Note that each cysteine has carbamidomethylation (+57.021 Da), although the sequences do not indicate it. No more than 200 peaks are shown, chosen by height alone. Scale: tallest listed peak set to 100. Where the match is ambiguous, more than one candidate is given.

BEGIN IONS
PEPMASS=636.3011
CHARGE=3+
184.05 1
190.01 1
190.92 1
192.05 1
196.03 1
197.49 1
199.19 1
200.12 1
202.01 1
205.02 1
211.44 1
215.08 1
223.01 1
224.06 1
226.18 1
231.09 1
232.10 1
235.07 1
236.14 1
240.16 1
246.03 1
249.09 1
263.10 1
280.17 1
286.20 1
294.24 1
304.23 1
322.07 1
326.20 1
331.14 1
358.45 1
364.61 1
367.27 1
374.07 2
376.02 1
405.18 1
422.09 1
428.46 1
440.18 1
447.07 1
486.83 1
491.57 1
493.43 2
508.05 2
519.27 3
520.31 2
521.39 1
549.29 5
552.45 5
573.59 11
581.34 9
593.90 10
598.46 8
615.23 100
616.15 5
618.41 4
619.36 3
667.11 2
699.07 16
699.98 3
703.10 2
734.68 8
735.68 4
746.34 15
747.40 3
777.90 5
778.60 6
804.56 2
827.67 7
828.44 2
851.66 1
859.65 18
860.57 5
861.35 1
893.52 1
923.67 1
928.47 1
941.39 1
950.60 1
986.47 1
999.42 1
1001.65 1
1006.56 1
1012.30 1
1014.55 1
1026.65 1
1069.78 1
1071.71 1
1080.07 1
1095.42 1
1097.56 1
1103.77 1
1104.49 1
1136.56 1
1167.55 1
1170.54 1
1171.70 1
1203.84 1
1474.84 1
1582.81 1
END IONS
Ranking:
1. (ac)-M(ox)YSAHRPLM(ox)PASSAASR	firm
Modifications: acetylation on the N-terminus, oxidation on M1 and oxidation on M9; Formula: C79H127N25O26S2; Mass error: -0.6 ppm; Protein: Isoform 2 of Protein capicua homolog (CIC, Q96RK0-2); Residues: 1-17; Measured neutral mass: 1905.881 Da; Residues the ladder does not order: H5-R6, P7-M9, P10-A15, S16-R17
Labelled peaks: y15+++ (519.27), b15+++ (549.29), y11++ (552.45), y16+++ (573.59), b9++ (581.34), y13++ (699.07), y14++ (734.68), y8 (746.34), y8 isotope (747.40), y15++ (777.90), b6 (804.56), y16++ (859.65)

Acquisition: The sample under study is from Homo sapiens. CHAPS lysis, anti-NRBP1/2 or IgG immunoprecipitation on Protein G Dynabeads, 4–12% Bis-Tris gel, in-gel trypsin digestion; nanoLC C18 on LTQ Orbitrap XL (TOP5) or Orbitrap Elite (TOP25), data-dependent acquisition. Sample conditions: strain: MCF-7; material: cells; extract: immunoprecipitate, in-gel trypsin digest. Proteins were proteolysed with trypsin. Expect fragment mass errors of up to 0.5 m/z.